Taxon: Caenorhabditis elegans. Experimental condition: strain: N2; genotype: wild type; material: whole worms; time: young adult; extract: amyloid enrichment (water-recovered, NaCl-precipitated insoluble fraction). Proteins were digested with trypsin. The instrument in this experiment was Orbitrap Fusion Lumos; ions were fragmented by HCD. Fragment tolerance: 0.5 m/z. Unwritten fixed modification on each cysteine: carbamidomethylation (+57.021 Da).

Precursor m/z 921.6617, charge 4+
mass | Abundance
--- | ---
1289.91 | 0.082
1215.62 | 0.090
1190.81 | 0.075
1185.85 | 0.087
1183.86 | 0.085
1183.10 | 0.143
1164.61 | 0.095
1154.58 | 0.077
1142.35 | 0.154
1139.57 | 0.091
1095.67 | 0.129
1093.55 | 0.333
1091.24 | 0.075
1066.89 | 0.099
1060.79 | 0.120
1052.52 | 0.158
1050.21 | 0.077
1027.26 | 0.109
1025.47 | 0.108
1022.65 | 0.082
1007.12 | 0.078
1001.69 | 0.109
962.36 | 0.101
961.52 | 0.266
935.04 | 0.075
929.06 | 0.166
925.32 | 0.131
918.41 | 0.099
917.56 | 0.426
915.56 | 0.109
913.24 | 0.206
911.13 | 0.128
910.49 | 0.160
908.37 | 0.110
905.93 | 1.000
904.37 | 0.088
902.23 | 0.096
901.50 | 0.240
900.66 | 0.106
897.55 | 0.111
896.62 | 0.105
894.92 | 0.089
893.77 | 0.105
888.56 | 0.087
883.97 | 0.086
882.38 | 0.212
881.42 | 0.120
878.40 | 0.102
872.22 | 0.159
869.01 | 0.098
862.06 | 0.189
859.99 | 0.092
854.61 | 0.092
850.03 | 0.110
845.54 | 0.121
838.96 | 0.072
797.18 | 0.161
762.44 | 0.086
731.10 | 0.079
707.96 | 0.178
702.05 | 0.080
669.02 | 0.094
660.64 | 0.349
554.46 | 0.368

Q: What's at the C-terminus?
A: Lysine, written K.

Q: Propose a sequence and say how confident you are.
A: [-17.0265]-QRPREEQAEPDGTDEAEKASNM[+15.9949]YGIGCEEFLK - 0.99

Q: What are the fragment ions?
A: b9++ 554.46, b11++ 660.64, y7 882.38, prec-H2O++++ 917.56, b25+++ 935.04, b17++ or b8-NH3 961.52, b27+++ 1007.12, b18++ 1025.47, b28+++ 1050.21, y9 1052.52, b29+++ 1093.55, y20++ 1154.58, y21++ 1183.10, y10 1215.62

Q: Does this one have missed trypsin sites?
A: No cut occurred after R4 and K18, so the count is 2.

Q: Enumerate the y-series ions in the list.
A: y7, y9, y10, y20 and y21.

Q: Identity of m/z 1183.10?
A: m/z 1183.10 is due to y21++, that is, the last 21 residues (GTDEAEKASNMYGIGCEEFLK), charge 2+.